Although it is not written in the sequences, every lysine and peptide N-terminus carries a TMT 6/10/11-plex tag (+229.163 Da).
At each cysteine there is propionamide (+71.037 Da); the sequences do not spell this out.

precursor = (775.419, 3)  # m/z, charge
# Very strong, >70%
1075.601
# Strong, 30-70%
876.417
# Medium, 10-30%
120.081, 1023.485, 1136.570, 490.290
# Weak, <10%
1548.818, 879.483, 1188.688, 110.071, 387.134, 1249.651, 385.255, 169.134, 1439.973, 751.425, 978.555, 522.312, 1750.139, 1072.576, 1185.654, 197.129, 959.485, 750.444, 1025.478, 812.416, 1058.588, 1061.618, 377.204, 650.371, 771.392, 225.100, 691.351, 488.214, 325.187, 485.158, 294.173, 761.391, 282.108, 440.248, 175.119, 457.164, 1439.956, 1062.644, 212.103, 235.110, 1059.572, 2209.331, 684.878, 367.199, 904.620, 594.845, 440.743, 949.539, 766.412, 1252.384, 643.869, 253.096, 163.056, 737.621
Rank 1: M[Oxidation]IPCDFLIPVQTQHPIR [0.99]
Formula: C102[13C]4H171N26[15N]O27S2
Calculated mass: 2323.2384 Da
Bond coverage: 14 of 16
Order not fixed by the main ion series: P3-C4, P15-I16
Interpreted peaks: 110.07 immonium H | 120.08 immonium F | 169.13 int. PV-CO | 175.12 y1 | 197.13 int. PV | 325.19 int. PVQ | 377.20 b1 | 385.26 y3 | 387.13 int. PCD | 440.25 y7²⁺ | 490.29 b2 | 522.31 y4 | 594.85 y10²⁺ | 650.37 y5 | 691.35 int. PVQTQH | 751.43 y6 | 761.39 b4 | 812.42 b5-CH4SO | 876.42 b5 | 879.48 y7 | 959.49 b6-CH4SO | 978.56 y8 | 1023.49 b6 | 1058.59 y9-NH3 | 1072.58 b7-CH4SO | 1075.60 y9 | 1136.57 b7 | 1185.65 b8-CH4SO | 1188.69 y10 | 1249.65 b8

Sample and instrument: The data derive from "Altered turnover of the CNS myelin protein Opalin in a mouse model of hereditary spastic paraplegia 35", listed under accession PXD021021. Sample from Mus musculus. Sample conditions: material: brain myelin; mixed conditions: wild type and FA2H knockout at 6, 13 and 17 months. Protein digestion was performed with trypsin. Spectrometer: LTQ Orbitrap Velos. Fragment peaks have been charge-reduced to 1+ wherever their charge could be determined.